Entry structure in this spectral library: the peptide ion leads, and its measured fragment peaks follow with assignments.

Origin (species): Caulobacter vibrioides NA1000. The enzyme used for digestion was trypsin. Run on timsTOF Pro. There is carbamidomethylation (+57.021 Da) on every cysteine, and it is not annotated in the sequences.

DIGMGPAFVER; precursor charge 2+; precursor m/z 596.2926
240.721 16
286.150 11 y2-H2O+
298.172 15
330.161 12
331.168 8
359.698 15 y6++
361.111 12
372.172 10
388.208 14 y7++
388.704 13
397.207 9
406.728 13
423.208 10
466.216 8
487.763 14
488.236 8
499.302 16
510.241 8
520.317 8
533.654 10
542.226 10
550.260 10
550.294 8 y4+
553.221 13
567.282 22
578.803 15
587.786 10 precursor-NH3++
598.260 15
598.291 12
598.333 15
617.227 10
621.337 13 y5+
644.321 9
690.288 10
707.269 10
717.417 9
718.385 28 y6+
719.310 9
719.441 11
739.400 16
758.375 11 y7-NH3+
775.388 40
775.408 100 y7+
799.459 17
832.400 8
834.388 8
850.475 27
862.465 8
863.365 17
901.512 8
906.449 10 y8+
907.441 11
913.490 21
916.512 9
944.469 10
963.461 54 y9+
963.504 11
964.486 13
965.451 16
965.476 39
975.456 13
977.496 32
978.502 42
1155.629 8
How sure: confident, 99%

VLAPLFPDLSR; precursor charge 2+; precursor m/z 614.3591
237.118 6
237.126 2
265.114 2
282.174 8
310.210 5
325.182 2
344.172 2
356.145 3
361.198 3
362.195 3
362.210 2
367.692 4 y6++
368.194 6
375.233 2 y3+
376.243 2
389.691 3
401.245 2
426.740 2
430.168 2
458.259 2
459.236 2
462.248 3
472.714 3
474.282 4
475.283 4
494.202 3
498.311 2
513.778 4
524.747 2
525.266 3
549.202 3
553.254 3
563.319 2
570.290 2 y5-NH3+
579.218 3
587.314 35 y5+
587.380 2
589.319 7
593.737 2
605.321 9
612.276 2
684.380 2
701.412 14
702.380 2
707.387 2
716.374 2 y6-H2O+
718.321 3
734.384 35 y6+
734.439 3
735.346 5
847.469 18 y7+
848.441 5
851.480 4
854.487 2
886.536 2
927.485 2 y8-NH3+
942.524 2
943.530 3
944.515 100 y8+
944.561 2
946.553 2
962.524 19
969.545 2
1015.563 36 y9+
How sure: confident, 99%